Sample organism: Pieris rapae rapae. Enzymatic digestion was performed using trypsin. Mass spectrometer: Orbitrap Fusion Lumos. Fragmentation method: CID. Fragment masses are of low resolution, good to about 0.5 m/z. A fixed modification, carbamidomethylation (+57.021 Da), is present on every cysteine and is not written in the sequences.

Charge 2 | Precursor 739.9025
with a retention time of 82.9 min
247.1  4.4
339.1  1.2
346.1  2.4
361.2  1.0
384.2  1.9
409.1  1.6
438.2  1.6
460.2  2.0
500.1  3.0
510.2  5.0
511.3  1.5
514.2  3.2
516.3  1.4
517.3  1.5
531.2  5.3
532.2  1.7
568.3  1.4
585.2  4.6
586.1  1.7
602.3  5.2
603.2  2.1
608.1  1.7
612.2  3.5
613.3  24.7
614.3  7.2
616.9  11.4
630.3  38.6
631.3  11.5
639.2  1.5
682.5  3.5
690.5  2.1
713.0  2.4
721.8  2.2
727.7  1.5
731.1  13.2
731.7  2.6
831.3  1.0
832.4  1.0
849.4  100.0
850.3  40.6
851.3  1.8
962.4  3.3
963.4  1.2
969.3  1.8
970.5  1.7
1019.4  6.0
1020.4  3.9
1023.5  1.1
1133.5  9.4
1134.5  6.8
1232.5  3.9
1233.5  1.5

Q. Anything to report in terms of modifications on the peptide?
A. No, none to report.

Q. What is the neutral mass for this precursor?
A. The value is 1477.790 Da, the product of (m/z − 1.00728) and 2.

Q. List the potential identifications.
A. VFVNGIPLETSFR
Confidence: very high
Runners-up: none close

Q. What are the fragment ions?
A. b2 at 247.1, b3 at 346.1, y3 at 409.1, b5-NH3 at 500.1, y4 at 510.2, y4 isotope at 511.3, a6 at 602.3, b6-H2O at 612.2, b6-NH3 at 613.3, b6-NH3 isotope at 614.3, y11++ at 616.9, b6 at 630.3, b6 isotope at 631.3, y5 at 639.2, y12++ at 690.5, parent-H2O++ at 731.1, y7 at 849.4, y7 isotope at 850.3, y8 at 962.4, y8 isotope at 963.4, y9 at 1019.4, y9 isotope at 1020.4, y10 at 1133.5, y10 isotope at 1134.5, y11 at 1232.5, y11 isotope at 1233.5

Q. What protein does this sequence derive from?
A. Uncharacterized protein (PIBRA_LOCUS9432, A0A9P0TKD3, Pieris brassicae), residues 599 to 611; the same sequence is also encoded elsewhere (other genes: 1).

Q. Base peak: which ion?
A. That's y7 at m/z 849.4, in other words the last 7 residues (PLETSFR), charge 1+.

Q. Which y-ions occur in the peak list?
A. y3, y4, y5, y7, y8, y9, y10, y11 and y12.